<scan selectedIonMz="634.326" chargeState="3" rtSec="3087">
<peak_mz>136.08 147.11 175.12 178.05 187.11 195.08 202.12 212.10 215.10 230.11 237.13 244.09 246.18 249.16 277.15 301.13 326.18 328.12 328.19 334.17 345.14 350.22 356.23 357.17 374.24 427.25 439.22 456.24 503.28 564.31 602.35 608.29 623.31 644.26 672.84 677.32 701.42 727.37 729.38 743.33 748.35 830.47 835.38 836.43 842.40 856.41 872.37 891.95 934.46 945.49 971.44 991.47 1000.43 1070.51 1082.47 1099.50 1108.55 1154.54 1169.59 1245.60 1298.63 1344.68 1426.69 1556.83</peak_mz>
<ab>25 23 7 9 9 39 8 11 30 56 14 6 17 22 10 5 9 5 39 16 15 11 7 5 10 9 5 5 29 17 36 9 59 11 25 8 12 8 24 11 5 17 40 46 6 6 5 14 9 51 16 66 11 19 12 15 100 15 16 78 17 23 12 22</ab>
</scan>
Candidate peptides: {"TQDVIVHYDEVVEQVK": "99%"}
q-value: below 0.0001
Observed mass: 1899.956 Da
Order not fixed by the main ion series: T1-Q2
Assignments: {"1108.55": "y9", "1245.60": "y10", "623.31": "y10++", "230.11": "b2", "945.49": "y8", "836.43": "y14++", "328.19": "DVI internal", "602.35": "y5", "215.10": "DV internal", "503.28": "y4", "672.84": "y11++", "136.08": "Y immonium", "729.38": "y12++", "1344.68": "y11", "147.11": "y1", "1556.83": "y13", "830.47": "y7", "246.18": "y2", "345.14": "b3", "891.95": "y15-NH3++", "237.13": "VH internal", "701.42": "y6", "350.22": "IVH internal", "212.10": "b2-H2O", "374.24": "y3", "187.11": "DV-CO internal", "427.25": "DVIV internal", "202.12": "a2", "356.23": "y3-H2O", "244.09": "QD internal", "301.13": "HY internal", "456.24": "QDVI internal", "328.12": "b3-NH3", "357.17": "VEQ internal"}

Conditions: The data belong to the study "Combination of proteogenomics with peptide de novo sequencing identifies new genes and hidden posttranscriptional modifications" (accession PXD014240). Species of origin: Sordaria macrospora. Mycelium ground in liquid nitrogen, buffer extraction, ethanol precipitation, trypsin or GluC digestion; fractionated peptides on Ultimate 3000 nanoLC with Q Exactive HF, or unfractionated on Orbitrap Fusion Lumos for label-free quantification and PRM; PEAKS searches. Sample details: strain: R19027 (wild type); genotype: wild type; genome: PRJNA391581; material: mycelium; time: 7 days; medium: BMM liquid medium; method: trypsin digestion, pH 8. Cleaved with trypsin.